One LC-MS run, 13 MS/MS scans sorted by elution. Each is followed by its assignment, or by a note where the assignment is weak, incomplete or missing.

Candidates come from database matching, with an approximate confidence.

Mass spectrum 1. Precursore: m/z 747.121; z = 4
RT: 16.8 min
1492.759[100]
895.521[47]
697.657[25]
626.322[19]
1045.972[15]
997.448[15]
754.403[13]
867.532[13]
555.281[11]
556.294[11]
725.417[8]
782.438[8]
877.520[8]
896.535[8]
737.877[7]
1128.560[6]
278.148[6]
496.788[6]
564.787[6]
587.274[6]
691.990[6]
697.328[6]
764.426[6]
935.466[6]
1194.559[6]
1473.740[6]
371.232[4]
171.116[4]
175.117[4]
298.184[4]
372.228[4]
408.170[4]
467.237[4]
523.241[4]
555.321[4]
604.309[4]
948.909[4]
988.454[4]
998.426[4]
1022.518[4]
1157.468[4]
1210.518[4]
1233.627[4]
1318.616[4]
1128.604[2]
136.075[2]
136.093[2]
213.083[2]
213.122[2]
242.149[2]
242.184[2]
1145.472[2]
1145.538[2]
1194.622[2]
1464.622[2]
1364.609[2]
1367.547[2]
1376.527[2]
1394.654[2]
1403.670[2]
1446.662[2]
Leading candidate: unknown
Several fragments fit a peptide of similar m/z: LKEPTGVGLPPNGYDKGENTYQAPPADR/4 at m/z 746.87, with 175.117 (y1), 371.232 (b3), 626.322 (y6), 725.417 (b7), 782.438 (b8), 895.521 (b9)

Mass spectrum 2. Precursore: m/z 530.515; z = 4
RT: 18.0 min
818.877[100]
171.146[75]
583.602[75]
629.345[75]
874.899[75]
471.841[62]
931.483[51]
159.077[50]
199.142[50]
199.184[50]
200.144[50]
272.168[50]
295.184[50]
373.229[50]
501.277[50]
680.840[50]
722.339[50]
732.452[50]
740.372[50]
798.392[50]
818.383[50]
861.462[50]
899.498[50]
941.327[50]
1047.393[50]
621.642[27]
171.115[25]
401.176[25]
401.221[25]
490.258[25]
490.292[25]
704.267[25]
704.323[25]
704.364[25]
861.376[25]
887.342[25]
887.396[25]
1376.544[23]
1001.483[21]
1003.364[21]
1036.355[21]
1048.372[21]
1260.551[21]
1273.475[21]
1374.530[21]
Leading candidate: TGVLINNFHQMC[+57.0215]DVTNKK
ID confidence: uncertain
Assignments: 490.292 (y4), 295.184 (y5++), 1260.551 (y10), 704.323 (y11++), 818.383 (y13++), 874.899 (y14++), 583.602 (y14+++), 159.077 (b2), 490.258 (b9-NH3++)

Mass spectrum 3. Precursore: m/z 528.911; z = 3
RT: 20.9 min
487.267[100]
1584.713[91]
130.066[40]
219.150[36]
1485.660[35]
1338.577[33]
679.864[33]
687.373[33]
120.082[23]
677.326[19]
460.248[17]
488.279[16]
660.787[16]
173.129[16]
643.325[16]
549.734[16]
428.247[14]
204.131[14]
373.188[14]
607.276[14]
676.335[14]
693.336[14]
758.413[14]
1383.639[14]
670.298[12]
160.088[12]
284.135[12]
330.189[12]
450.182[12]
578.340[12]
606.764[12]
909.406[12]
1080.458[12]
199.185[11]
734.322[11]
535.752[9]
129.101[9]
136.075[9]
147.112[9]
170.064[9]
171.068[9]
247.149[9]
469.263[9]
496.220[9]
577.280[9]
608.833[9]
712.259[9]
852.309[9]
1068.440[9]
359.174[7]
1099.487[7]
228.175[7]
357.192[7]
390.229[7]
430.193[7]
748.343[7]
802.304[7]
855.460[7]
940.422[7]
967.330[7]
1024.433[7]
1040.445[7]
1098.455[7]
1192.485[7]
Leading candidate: no confident match

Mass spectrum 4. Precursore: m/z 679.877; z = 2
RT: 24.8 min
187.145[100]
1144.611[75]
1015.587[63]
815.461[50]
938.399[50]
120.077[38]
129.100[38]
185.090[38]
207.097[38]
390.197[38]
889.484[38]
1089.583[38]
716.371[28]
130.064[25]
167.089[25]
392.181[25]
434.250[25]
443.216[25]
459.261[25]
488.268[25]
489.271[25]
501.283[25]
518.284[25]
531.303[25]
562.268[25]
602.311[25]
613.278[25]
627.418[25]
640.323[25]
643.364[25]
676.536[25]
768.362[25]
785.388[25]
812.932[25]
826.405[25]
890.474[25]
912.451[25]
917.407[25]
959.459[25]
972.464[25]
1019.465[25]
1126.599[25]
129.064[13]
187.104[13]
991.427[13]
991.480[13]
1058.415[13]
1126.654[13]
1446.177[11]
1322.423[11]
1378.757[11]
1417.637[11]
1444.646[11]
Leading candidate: TIESLVQVVNEK
ID confidence: favoured
Assignments: 390.197 (y3), 489.271 (y4), 815.461 (y7), 1015.587 (y9), 1144.611 (y10), 643.364 (b6), 1126.599 (y10-H2O), 187.145 (a2)

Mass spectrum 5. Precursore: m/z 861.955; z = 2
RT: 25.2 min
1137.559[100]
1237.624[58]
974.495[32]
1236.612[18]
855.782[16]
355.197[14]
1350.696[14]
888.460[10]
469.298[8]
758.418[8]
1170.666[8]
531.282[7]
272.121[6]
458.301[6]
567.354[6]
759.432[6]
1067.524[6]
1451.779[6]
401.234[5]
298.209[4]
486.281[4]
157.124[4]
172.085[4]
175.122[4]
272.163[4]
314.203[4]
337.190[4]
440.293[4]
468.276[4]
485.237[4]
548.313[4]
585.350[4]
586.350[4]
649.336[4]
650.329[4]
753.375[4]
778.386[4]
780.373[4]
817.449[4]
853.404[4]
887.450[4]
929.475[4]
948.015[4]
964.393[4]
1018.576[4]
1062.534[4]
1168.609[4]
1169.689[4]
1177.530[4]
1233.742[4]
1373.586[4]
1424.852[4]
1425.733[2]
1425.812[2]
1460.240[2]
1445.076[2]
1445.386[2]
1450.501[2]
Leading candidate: ALSTLVYSENIDLQR picked at isotope +1
ID confidence: probable
Modified residues: none; Backbone bonds with an ion: 8 of 14
Assignments: 175.122 (y1), 531.282 (y4), 758.418 (y6), 887.450 (y7), 974.495 (y8), 1137.559 (y9), 1236.612 (y10), 272.163 (b3), 585.350 (b6), 355.197 (b4-H2O), 468.276 (b5-H2O), 567.354 (b6-H2O), 817.449 (b8-H2O), 586.350 (b6 isotope), 888.460 (y7 isotope), 1237.624 (y10 isotope)

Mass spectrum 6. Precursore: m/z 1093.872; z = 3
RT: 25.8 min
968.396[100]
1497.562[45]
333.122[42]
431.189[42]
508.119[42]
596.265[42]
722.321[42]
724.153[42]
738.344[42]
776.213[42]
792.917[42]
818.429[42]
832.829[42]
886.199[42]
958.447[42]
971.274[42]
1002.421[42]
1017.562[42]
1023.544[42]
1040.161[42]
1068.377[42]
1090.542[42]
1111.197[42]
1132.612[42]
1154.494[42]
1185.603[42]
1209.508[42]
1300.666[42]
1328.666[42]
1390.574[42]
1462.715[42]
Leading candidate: not identified

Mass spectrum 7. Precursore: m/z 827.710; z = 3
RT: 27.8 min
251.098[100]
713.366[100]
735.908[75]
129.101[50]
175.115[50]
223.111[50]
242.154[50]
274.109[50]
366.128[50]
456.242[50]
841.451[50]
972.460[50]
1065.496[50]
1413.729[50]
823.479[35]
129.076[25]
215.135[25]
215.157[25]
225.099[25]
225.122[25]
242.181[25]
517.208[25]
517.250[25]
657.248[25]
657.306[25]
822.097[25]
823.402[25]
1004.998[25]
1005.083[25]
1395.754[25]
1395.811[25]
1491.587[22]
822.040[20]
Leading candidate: unassigned

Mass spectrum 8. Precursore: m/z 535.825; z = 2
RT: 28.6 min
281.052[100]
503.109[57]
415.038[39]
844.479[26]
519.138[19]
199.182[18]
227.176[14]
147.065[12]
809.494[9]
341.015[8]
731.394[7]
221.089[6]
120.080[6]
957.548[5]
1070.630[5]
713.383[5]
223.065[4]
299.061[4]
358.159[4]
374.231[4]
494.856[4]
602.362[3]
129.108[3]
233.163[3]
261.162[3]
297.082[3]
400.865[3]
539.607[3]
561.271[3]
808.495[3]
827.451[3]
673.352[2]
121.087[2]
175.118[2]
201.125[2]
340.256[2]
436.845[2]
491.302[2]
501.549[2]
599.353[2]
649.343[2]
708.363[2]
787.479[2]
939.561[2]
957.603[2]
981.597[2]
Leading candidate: ILLEDIKNL
ID confidence: probable
Modified residues: none; Backbone bonds with an ion: 5 of 8
Assignments: 602.362 (y5), 731.394 (y6), 844.479 (y7), 957.548 (y8), 227.176 (b2), 340.256 (b3), 939.561 (b8), 713.383 (y6-H2O), 827.451 (y7-NH3), 808.495 (b7-NH3), 199.182 (a2), 358.159 (internal LED)

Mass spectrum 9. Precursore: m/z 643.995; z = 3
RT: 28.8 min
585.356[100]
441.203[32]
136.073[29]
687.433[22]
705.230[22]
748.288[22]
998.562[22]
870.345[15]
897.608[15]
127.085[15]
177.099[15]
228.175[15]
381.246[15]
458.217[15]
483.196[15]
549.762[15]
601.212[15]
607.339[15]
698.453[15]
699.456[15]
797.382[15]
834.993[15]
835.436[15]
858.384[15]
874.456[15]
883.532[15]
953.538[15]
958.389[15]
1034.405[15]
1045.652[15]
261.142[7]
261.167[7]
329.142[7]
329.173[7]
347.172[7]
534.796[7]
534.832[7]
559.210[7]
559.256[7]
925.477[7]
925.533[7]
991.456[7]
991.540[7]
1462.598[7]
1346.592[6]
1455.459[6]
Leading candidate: LAPVEDC[+57.0215]FDGQLPEIVK
ID confidence: probable
Modified residues: carbamidomethylation on C7; Backbone bonds with an ion: 5 of 16
Assignments: 585.356 (y5), 698.453 (y6), 883.532 (y8), 998.562 (y9), 381.246 (b4), 441.203 (internal PVED)

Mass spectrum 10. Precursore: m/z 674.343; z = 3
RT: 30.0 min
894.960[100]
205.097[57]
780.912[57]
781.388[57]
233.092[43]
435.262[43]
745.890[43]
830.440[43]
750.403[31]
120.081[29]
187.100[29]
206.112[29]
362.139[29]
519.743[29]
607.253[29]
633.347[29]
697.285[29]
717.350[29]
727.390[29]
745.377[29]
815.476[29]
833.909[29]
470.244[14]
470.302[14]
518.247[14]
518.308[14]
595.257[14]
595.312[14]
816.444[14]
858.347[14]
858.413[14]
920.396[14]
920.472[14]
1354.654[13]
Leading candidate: TMEVAPERLEDSIDFLR
ID confidence: favoured
Assignments: 750.403 (y6), 745.377 (y12++), 780.912 (y13++), 830.440 (y14++), 894.960 (y15++), 233.092 (b2), 362.139 (b3), 858.413 (b15-H2O++), 205.097 (a2), 120.081 (imm. F)

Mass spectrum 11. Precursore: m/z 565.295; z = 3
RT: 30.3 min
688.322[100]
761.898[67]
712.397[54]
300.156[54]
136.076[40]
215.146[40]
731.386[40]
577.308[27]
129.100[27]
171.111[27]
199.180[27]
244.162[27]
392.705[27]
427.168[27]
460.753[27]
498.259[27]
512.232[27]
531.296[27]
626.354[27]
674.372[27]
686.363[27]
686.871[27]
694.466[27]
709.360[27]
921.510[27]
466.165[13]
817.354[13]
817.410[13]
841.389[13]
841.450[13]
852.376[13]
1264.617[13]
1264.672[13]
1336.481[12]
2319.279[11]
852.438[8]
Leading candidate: none found

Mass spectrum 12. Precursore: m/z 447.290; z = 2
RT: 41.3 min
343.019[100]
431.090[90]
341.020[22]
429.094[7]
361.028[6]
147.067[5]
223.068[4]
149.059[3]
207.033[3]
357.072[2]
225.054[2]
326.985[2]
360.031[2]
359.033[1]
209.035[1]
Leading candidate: unidentified

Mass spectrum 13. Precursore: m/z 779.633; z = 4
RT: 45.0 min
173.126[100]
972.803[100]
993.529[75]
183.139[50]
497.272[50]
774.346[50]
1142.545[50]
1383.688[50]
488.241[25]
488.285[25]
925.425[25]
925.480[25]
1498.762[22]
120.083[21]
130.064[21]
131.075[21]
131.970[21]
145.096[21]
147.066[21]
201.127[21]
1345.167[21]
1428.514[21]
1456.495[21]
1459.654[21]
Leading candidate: SIDLSAMLSHSWIYQC[+57.0215]MVSDVFELKR
ID confidence: uncertain
Assignments: 993.529 (y8), 497.272 (y8++), 1383.688 (y11), 201.127 (b2), 1142.545 (b11), 173.126 (a2), 120.083 (imm. F)

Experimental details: Recorded for this sample: organism: Schwanniomyces etchellsii; strain: CECT 11406; material: yeast cells. The digestion used trypsin. Spectra from TripleTOF 6600+.